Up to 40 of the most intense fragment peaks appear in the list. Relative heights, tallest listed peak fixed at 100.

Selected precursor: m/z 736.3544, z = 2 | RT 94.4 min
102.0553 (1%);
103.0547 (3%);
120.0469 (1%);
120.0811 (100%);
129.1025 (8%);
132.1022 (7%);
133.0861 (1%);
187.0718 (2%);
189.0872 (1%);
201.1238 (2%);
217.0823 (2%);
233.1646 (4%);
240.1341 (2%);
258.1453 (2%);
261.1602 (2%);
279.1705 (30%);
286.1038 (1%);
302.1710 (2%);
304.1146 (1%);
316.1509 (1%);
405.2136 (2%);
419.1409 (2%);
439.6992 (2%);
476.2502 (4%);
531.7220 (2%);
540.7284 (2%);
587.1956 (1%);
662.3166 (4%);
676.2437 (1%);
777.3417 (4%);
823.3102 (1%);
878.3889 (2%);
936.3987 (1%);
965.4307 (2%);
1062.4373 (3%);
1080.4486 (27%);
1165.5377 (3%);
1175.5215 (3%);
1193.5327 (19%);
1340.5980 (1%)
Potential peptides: {"KEFAGEDTSDLFL": "99%"}
Mods: none
Formula: C66H98N14O24
Mass error: +4.4 ppm
Backbone bonds with an ion: 10 of 12
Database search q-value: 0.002
Source protein: Exportin-1 (XPO1, O14980)
Protein positions: 1023-1035
Species: Homo sapiens
Marked peaks:
m/z 120.0811: immonium F
m/z 279.1705: y2
m/z 1080.4486: b10
m/z 1193.5327: b11
m/z 132.1022: y1
m/z 777.3417: b7
m/z 476.2502: b4
m/z 662.3166: b6
m/z 1165.5377: a11
m/z 1175.5215: b11-H2O
m/z 1062.4373: b10-H2O
m/z 405.2136: b3
m/z 261.1602: y2-H2O
m/z 531.7220: b10-H2O^2+
m/z 878.3889: b8
m/z 419.1409: int(DTSD)
m/z 965.4307: b9
m/z 240.1341: b2-H2O
m/z 187.0718: int(GE)
m/z 439.6992: b8^2+
m/z 217.0823: int(DT)
m/z 540.7284: b10^2+
m/z 258.1453: b2
m/z 189.0872: int(TS)
m/z 102.0553: immonium E
m/z 316.1509: int(SDL)
m/z 304.1146: int(DTS)
m/z 1340.5980: b12
m/z 286.1038: int(DTS-H2O)

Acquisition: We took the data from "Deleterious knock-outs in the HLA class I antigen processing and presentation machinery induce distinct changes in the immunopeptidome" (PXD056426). Origin (species): Homo sapiens. The sample: strain: HAP1; material: cultured cells; extract: HLA class I immunopeptides (W6/32 immunoprecipitation). The samples were not digested with a protease. How were the spectra acquired? On Q Exactive HF, using HCD.